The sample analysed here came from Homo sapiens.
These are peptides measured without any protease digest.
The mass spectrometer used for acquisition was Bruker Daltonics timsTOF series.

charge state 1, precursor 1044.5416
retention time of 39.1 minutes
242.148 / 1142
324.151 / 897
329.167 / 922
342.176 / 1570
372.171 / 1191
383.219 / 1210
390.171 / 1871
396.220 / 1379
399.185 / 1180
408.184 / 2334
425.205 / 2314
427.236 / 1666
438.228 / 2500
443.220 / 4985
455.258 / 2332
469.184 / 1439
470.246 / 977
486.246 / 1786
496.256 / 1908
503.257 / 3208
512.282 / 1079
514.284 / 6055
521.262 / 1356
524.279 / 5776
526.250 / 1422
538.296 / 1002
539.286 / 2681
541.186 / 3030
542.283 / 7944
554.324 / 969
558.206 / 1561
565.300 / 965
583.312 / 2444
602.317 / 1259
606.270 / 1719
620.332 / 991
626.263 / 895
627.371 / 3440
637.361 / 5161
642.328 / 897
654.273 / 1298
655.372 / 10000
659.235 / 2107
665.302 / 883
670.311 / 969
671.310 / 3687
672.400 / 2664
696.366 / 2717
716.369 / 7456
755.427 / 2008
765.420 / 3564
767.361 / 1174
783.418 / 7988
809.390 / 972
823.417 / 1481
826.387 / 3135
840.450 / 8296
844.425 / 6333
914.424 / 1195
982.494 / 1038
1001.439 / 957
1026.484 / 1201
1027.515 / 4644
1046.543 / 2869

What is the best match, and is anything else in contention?
TVQGGVLQGW (firm)

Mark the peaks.
internal-LQ 242.148
internal-VQGG 342.176
y3 390.171
b5-H2O 425.205
b5 443.220
y4 503.257
b6-H2O 524.279
b6 542.283
y5 602.317
a7 627.371
b7-H2O 637.361
y6-NH3 642.328
b7 655.372
y7 716.369
a8 755.427
b8-H2O 765.420
b8 783.418
b9-NH3 823.417
b9 840.450
y8 844.425
prec-NH3 1027.515

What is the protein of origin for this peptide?
Zinc finger protein 426 (ZNF426, Q9BUY5), residues 101 to 110.

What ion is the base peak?
The peak at m/z 655.372 is the ion b7, which here means the first 7 residues (TVQGGVL), charge 1+.